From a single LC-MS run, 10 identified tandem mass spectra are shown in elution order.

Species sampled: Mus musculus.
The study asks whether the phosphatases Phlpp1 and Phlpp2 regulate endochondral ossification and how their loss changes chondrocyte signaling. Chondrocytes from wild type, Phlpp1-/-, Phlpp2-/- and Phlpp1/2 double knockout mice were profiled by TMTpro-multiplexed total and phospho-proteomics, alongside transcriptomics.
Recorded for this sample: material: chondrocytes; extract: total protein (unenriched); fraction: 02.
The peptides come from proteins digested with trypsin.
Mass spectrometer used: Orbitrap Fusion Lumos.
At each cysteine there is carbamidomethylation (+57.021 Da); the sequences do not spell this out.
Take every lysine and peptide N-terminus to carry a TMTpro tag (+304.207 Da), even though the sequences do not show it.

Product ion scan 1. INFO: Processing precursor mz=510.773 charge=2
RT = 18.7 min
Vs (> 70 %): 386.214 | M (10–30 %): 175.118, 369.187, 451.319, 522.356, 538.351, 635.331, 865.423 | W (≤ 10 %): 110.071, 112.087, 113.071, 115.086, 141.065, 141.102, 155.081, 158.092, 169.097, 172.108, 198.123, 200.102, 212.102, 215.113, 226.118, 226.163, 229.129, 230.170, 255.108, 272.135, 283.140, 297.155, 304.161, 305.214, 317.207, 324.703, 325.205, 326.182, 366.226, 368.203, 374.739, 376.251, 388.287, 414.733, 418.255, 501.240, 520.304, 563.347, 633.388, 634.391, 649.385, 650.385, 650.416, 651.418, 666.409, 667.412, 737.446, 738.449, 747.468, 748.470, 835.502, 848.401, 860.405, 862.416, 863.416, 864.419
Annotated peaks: 175.118 y1, 386.214 y4, 501.240 y5, 376.251 b1, 520.304 b3, 635.331 b4, 158.092 y1-NH3, 215.113 y2-NH3, 272.135 y3-NH3, 368.203 y4-H2O, 369.187 y4-NH3, 155.081 PG internal, 212.102 PGG internal, 112.087 R-NH3 immonium, 305.214 tag ion
Best hit: ASGDPGGR (95%)
Modified residues: only the fixed ones | Order not shown by the fragments: S2-G3, P5-G7

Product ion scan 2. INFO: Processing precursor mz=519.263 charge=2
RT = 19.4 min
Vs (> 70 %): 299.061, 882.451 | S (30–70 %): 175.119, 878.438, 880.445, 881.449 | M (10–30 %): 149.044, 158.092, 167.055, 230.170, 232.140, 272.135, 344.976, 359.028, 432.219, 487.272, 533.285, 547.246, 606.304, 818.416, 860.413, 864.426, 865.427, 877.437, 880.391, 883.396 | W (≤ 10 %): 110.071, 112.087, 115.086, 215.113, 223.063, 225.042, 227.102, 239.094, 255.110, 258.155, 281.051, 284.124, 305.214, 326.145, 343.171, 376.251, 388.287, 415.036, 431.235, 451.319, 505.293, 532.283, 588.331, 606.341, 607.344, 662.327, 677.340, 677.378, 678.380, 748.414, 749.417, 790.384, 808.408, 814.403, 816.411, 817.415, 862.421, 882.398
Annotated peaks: 175.119 y1, 232.140 y2, 432.219 y4, 547.246 y5, 376.251 b1, 606.304 b3, 677.340 b4, 158.092 y1-NH3, 215.113 y2-NH3, 343.171 y3-H2O, 112.087 R-NH3 immonium, 305.214 tag ion
Best hit: ADDAEGR (99%)
Modified residues: only the fixed ones | Order not shown by the fragments: none
Probably mixed in: AETAANR (2+, m/z 518.79): 431.235 y4, 505.293 b2, 532.283 y5, 606.341 b3, 677.378 b4, 748.414 b5

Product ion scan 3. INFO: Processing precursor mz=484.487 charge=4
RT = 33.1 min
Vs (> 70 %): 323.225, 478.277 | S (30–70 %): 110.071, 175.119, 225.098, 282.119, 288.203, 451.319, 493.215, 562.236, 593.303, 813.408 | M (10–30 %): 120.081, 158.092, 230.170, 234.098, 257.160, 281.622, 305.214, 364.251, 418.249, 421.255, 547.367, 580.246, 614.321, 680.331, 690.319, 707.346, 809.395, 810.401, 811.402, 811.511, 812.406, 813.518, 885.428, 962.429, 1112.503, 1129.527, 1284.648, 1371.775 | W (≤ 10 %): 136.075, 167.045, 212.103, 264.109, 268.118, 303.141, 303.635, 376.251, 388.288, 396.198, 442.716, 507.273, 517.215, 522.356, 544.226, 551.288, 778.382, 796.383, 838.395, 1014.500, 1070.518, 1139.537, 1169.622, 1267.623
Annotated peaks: 175.119 y1, 421.255 y3, 478.277 y4, 593.303 y5, 707.346 y6, 778.382 y7, 1070.518 b8, 158.092 y1-NH3, 257.160 y2-NH3, 690.319 y6-NH3, 962.429 y9-H2O, 1139.537 b9-H2O, 110.071 H immonium, 120.081 F immonium, 305.214 tag ion
Best hit: HSGPNSADSANDGFVR (90%)
Modified residues: only the fixed ones | Order not shown by the fragments: H1-D8, F14-V15

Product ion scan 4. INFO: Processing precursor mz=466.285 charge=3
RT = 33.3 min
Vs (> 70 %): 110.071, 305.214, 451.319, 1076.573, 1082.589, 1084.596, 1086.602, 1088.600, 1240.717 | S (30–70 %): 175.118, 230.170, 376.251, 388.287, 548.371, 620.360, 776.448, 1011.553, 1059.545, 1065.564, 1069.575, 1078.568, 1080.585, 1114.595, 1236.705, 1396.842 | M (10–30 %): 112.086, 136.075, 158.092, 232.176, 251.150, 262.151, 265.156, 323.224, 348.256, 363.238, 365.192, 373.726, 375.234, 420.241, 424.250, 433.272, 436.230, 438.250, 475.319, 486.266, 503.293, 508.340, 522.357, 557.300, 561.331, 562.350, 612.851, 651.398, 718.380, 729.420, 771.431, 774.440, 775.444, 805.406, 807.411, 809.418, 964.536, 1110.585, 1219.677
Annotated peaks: 451.319 y1, 522.357 y2, 651.398 y3, 376.251 b1, 475.319 b2, 373.726 b4++, 438.250 b5++, 729.420 b4-NH3, 348.256 a1, 1396.842 prec, 112.086 R-NH3 immonium, 305.214 tag ion
Best hit: AVRDEAK (90%)
Modified residues: only the fixed ones | Order not shown by the fragments: R3-D4

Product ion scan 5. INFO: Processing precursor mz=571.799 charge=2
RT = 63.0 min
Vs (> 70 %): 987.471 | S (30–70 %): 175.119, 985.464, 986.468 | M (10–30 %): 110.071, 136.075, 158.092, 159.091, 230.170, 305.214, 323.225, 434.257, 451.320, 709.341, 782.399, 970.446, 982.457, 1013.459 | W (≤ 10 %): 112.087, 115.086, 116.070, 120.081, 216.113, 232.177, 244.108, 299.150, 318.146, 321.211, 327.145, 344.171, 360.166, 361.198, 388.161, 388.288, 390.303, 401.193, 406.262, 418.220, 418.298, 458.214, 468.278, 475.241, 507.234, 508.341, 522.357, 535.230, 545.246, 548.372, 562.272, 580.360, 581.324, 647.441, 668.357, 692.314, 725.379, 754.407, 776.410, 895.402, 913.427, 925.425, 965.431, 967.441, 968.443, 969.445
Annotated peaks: 175.119 y1, 361.198 y2, 418.220 y3, 475.241 y4, 562.272 y5, 709.341 y6, 434.257 b1, 581.324 b2, 668.357 b3, 725.379 b4, 782.399 b5, 158.092 y1-NH3, 344.171 y2-NH3, 401.193 y3-NH3, 458.214 y4-NH3, 545.246 y5-NH3, 692.314 y6-NH3, 406.262 a1, 754.407 a5, 388.161 SGGW internal, 112.087 R-NH3 immonium, 120.081 F immonium, 159.091 W immonium, 305.214 tag ion
Best hit: EFSGGWR (99%)
Modified residues: only the fixed ones | Order not shown by the fragments: none

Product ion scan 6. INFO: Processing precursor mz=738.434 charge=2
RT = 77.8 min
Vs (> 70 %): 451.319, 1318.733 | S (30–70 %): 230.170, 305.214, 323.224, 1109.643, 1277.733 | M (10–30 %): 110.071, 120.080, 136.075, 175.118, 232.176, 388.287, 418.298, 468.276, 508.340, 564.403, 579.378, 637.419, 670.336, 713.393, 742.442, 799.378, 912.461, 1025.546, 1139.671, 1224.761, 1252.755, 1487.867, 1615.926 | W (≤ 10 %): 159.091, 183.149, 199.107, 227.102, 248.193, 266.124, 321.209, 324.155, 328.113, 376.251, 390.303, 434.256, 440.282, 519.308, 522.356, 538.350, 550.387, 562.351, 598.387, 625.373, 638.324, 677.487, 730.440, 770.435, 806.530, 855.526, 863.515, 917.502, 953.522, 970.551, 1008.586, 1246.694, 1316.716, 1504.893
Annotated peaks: 451.319 y1, 564.403 y2, 677.487 y3, 806.530 y4, 1008.586 y6, 468.276 b1, 670.336 b3, 799.378 b4, 912.461 b5, 1025.546 b6, 440.282 a1, 136.075 Y immonium, 305.214 tag ion
Best hit: YSDELLK (98%)
Modified residues: only the fixed ones | Order not shown by the fragments: S2-D3

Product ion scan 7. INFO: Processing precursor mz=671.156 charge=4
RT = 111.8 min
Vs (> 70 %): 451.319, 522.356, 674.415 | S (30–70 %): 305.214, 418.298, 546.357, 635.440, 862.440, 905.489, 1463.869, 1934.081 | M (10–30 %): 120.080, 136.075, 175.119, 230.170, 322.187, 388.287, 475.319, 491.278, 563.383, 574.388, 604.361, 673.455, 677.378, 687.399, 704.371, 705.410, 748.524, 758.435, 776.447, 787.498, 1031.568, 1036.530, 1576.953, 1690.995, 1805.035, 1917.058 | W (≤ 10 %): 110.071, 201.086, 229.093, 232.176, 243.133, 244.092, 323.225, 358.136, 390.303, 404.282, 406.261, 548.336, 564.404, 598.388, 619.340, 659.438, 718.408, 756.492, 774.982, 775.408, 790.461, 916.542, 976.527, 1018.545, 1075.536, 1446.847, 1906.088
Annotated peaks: 451.319 y1, 522.356 y2, 635.440 y3, 748.524 y4, 418.298 b1, 546.357 b2, 674.415 b3, 787.498 b4, 916.542 b5, 1031.568 b6, 1463.869 b7, 1576.953 b8, 1690.995 b9, 1805.035 b10, 1934.081 b11, 1446.847 b7-NH3, 1917.058 b11-NH3, 390.303 a1, 1906.088 a11, 229.093 NN internal, 243.133 LE internal, 244.092 NE internal, 358.136 NNE internal, 548.336 DK internal, 677.378 EDK internal, 790.461 LEDK internal, 305.214 tag ion
Best hit: LQQLEDKLNNELLAK (99%)
Modified residues: only the fixed ones | Order not shown by the fragments: none

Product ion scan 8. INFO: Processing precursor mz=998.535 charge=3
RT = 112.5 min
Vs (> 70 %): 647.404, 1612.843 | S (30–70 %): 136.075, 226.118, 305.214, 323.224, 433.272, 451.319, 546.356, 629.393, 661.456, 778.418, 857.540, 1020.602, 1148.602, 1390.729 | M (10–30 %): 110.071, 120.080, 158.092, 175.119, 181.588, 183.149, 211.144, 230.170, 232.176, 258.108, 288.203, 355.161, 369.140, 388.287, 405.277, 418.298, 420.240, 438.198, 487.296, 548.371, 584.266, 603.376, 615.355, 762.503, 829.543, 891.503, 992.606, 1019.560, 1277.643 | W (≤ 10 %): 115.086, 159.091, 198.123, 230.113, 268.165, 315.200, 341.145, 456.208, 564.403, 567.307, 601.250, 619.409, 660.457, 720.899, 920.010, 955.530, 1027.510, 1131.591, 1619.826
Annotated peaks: 175.119 y1, 288.203 y2, 487.296 y4, 615.355 y5, 778.418 y6, 891.503 y7, 1019.560 y8, 1148.602 y9, 1277.643 y10, 1390.729 y11, 1619.826 y13, 433.272 b1, 546.356 b2, 647.404 b3, 857.540 b5, 1020.602 b6, 158.092 y1-NH3, 629.393 b3-H2O, 405.277 a1, 619.409 a3, 829.543 a5, 992.606 a6, 183.149 PL-CO internal, 198.123 PQ-CO internal, 211.144 PL internal, 226.118 PQ internal, 230.113 TQ internal, 258.108 QE internal, 355.161 PQE internal, 456.208 PQET internal, 584.266 PQETQ internal, 136.075 Y immonium, 305.214 tag ion
Best hit: QLTPLYPQETQLEEQLYQQALR (99%)
Modified residues: only the fixed ones | Order not shown by the fragments: P4-L5, P7-E9, T10-Q11, Q19-A20

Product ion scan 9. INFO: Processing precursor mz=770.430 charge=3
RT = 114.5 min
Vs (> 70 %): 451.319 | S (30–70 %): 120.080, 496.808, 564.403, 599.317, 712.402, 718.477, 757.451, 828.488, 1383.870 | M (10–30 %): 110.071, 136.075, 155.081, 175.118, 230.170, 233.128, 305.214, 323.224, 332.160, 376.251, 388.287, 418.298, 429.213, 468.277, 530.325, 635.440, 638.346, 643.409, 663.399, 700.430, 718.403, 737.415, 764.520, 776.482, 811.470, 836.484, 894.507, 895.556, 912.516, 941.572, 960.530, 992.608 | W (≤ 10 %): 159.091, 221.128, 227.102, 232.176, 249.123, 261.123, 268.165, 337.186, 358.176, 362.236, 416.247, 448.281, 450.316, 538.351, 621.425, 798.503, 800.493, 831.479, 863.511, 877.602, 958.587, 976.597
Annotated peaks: 451.319 y1, 564.403 y2, 635.440 y3, 798.503 y4, 895.556 y5, 448.281 y5++, 992.608 y6, 496.808 y6++, 468.277 b1, 599.317 b2, 712.402 b3, 811.470 b4, 912.516 b5, 894.507 b5-H2O, 221.128 TF-CO internal, 227.102 EP internal, 233.128 PY-CO internal, 249.123 TF internal, 261.123 PY internal, 332.160 PYA internal, 358.176 PPY internal, 429.213 PPYA internal, 120.080 F immonium, 136.075 Y immonium, 305.214 tag ion
Best hit: YMLVTFEEPPYAIK (99%)
Modified residues: only the fixed ones | Order not shown by the fragments: F6-E8
Probably mixed in: GPAIGGALPGISIQGPEGNLQMPGIK (4+, m/z 770.94): 530.325 b3, 621.425 y3, 643.409 b4, 700.430 b5, 718.477 y4, 757.451 b6, 828.488 b7, 941.572 b8

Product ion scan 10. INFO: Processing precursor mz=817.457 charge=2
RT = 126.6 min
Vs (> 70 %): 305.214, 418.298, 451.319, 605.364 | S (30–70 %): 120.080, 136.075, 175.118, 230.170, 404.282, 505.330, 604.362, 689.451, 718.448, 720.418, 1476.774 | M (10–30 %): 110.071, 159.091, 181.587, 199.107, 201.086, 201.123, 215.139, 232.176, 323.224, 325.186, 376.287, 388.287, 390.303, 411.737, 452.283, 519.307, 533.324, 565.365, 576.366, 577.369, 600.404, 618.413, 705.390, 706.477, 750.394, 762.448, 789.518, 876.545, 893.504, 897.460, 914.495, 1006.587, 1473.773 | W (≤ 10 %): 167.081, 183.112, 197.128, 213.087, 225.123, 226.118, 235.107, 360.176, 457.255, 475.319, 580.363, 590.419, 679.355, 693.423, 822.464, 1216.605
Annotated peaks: 175.118 y1, 720.418 y5, 1216.605 y9, 418.298 b1, 565.365 b2, 914.495 b5, 457.255 y3-NH3, 390.303 a1, 120.080 F immonium, 136.075 Y immonium, 159.091 W immonium, 305.214 tag ion
Best hit: LFAYDVFWLR (90%)
Modified residues: only the fixed ones | Order not shown by the fragments: A3-D5, V6-L9
Probably mixed in: IFQEALIQITLPTVQK (3+, m/z 817.50): 451.319 y1, 693.423 b3, 822.464 b4, 876.545 y5, 893.504 b5, 1006.587 b6